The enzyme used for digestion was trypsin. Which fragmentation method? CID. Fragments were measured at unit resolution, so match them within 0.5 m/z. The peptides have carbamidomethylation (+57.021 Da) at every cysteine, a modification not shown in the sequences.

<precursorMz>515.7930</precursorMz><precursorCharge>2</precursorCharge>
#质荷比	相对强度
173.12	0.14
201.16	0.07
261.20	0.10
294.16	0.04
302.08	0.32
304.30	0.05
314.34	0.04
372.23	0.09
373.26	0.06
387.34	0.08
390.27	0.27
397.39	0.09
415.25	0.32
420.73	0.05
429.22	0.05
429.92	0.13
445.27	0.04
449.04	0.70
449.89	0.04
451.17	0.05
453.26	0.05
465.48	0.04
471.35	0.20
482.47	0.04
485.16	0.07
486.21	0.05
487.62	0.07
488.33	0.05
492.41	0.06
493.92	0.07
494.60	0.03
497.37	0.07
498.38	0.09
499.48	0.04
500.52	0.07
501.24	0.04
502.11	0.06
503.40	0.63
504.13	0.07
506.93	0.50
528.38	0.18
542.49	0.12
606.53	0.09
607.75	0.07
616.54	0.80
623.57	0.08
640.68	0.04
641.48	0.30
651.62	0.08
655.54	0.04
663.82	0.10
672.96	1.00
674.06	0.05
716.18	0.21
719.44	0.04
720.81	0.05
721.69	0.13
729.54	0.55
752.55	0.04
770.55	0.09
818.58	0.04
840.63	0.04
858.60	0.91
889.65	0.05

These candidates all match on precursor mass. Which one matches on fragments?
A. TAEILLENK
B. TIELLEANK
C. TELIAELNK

A fits best. The matched b and y ions number 14 for A, 3 for B and 5 for C.

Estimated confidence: 0.99
Peak annotations: 858.60 y(7); 616.54 y(5); 503.40 y(4); 729.54 y(6); 506.93 prec-18^2+; 415.25 b(4); 302.08 b(3); 641.48 b(6); 390.27 y(3); 528.38 b(5); 173.12 b(2); 429.92 y(7)^2+; 261.20 y(2); 770.55 b(7); 372.23 y(3)-18; 387.34 a(4); 840.63 y(7)-18; 752.55 b(7)-18